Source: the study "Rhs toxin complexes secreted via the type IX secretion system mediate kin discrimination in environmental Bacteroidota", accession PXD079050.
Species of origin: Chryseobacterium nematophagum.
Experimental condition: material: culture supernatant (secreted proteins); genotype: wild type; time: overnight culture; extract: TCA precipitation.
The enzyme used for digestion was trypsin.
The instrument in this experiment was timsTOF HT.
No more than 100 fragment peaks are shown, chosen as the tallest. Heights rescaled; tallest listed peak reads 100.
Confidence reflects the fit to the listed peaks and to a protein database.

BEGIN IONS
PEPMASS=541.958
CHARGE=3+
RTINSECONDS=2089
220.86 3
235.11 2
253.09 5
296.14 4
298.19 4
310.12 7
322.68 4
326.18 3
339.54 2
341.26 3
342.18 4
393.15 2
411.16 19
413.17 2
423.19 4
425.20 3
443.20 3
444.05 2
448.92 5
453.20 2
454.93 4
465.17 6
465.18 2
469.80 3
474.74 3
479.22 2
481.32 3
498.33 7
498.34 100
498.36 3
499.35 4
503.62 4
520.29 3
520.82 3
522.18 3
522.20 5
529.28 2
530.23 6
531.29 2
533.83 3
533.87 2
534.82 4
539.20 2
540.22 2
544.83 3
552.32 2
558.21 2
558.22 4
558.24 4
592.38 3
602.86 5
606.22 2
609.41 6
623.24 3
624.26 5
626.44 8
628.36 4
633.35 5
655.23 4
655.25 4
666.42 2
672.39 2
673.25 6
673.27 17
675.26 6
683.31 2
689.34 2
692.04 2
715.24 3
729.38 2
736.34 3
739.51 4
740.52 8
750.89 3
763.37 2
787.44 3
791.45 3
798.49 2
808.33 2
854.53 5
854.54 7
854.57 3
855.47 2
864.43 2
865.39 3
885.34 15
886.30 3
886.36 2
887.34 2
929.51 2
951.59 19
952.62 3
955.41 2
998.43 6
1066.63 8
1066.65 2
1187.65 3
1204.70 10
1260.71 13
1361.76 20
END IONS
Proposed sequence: DFTGHDPDIKPLLR (prob. 99%)
Molecular formula: C73H114N20O22
Calculated monoisotopic mass: 1622.8417 Da
Matched intensity: 51%
Observed mass: 1622.852 Da
Assigned peaks:
| m/z | ion |
|---|---|
| 235.11 | a2 |
| 253.09 | internal HD |
| 296.14 | internal TGH |
| 310.12 | internal GHD |
| 411.16 | internal TGHD |
| 481.32 | y4-NH3 |
| 498.34 | y4 |
| 503.62 | y13+++ |
| 530.23 | a5 |
| 540.22 | b5-H2O |
| 558.24 | b5 |
| 609.41 | y5-NH3 |
| 626.44 | y5 |
| 655.25 | b6-H2O |
| 673.25 | b6 |
| 739.51 | y6 |
| 854.54 | y7 |
| 885.34 | b8 |
| 951.59 | y8 |
| 998.43 | b9 |
| 1066.63 | y9 |
| 1260.71 | y11 |
| 1361.76 | y12 |